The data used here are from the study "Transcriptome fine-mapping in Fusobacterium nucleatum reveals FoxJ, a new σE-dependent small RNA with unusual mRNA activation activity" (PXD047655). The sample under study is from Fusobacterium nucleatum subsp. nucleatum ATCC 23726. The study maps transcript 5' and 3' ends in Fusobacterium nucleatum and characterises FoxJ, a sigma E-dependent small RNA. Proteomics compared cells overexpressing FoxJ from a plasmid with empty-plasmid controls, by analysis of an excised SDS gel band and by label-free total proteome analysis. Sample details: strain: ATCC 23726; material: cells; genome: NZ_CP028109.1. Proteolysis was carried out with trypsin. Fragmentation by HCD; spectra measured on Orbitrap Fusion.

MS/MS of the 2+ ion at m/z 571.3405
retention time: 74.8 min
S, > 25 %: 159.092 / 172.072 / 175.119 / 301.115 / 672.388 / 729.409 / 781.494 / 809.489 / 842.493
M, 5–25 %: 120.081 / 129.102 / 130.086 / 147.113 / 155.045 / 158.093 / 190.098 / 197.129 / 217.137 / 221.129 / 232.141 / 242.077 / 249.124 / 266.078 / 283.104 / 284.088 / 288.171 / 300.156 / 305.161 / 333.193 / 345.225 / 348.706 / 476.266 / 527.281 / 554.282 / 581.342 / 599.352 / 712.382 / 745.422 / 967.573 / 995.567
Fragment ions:
- y1+ +K, 147.113
- y2+ +W, 333.193
- b5+, 599.352
- b6++ +P, 348.706
- b7+ +L, 809.489
- b8+ +W, 995.567
- y1-H2O+, 129.102
- y1-NH3+, 130.086
- b5-H2O+, 581.342
- a7+, 781.494
- a8+, 967.573
- W immonium, 159.092
Candidate peptides:
#1 LRELSPLWK (confident, 99%)
PTMs: none
Calculated mass: 1140.6655 Da
Precursor error: +0.8 ppm
Matched intensity: 35%
Bond coverage: 4 of 8
Source protein: Cysteine desulfurase (nifS, D5RE20)
Neutral mass: 1140.666 Da
Order not shown by the fragments: L1-S5
Probably co-isolated: NGEIGPVMLGR (2+, m/z 571.80): b2+ 172.072, y1+ 175.119, y2+ 232.141, b3+ 301.115, y3+ 345.225, y4+ 476.266, y6+ 672.388, y7+ 729.409, y8+ 842.493